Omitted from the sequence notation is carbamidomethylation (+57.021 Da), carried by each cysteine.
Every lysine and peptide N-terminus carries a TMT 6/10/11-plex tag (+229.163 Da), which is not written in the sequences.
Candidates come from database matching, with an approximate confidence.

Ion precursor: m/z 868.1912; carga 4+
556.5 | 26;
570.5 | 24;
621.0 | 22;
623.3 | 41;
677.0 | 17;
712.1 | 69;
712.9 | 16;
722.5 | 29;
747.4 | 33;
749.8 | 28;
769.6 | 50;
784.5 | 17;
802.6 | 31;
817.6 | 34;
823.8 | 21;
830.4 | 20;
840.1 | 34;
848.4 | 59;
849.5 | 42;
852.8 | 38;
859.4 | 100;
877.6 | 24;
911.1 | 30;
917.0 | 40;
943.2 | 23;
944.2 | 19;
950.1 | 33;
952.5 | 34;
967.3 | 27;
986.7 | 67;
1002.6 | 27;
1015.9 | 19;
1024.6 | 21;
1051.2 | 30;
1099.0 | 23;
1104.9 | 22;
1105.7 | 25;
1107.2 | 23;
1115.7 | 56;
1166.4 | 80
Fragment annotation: {"623.3": "y3 +SCK", "722.5": "y4 +V", "952.5": "y6 +TE", "712.1": "y8(2+) +KI", "769.6": "y9(2+) +D", "877.6": "y11(2+) +TD", "943.2": "y12(2+) +M", "986.7": "y13(2+) +S", "1051.2": "y14(2+) +E", "1115.7": "y15(2+) +E", "1166.4": "y16(2+) +T", "823.8": "y17(3+) +H", "747.4": "b4", "848.4": "b5 +T", "1002.6": "b7 +PG", "570.5": "b8(2+) +H", "621.0": "b9(2+) +T", "749.8": "b11(2+) +EE", "859.4": "b13(2+) +SM", "967.3": "b15(2+) +TD", "1024.6": "b16(2+) +D", "802.6": "b17(3+) +K", "840.1": "b18(3+) +I", "917.0": "b20(3+) +TE", "950.1": "b21(3+) +V", "830.4": "b5-H2O", "784.5": "b12-H2O(2+)", "1015.9": "b16-NH3(2+) or b16-H2O(2+)", "849.5": "b5 isotope"}
ID: ELFQTPGHTEESMTDDKITEVSCK
Confidence: 99%
Close rivals: none found
Elemental formula: C140[13C]12H244N33[15N]3O51S2
Precursor mass error: -0.1 ppm
Explained intensity: 80%
Bond coverage: 15 of 23
Source protein: Proliferation marker protein Ki-67 (MKI67, P46013)
Neutral mass: 3468.736 Da
Stretches of unproven order: E1-Q4, P6-G7, T14-D15, T19-E20, S22-K24

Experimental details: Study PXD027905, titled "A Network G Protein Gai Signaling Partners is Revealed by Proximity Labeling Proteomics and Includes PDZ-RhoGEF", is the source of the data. The sample analysed here came from Homo sapiens. Digestion protease: trypsin. These are CID spectra acquired on Orbitrap Fusion. Low-resolution MS/MS; allow 0.5 m/z on fragment masses.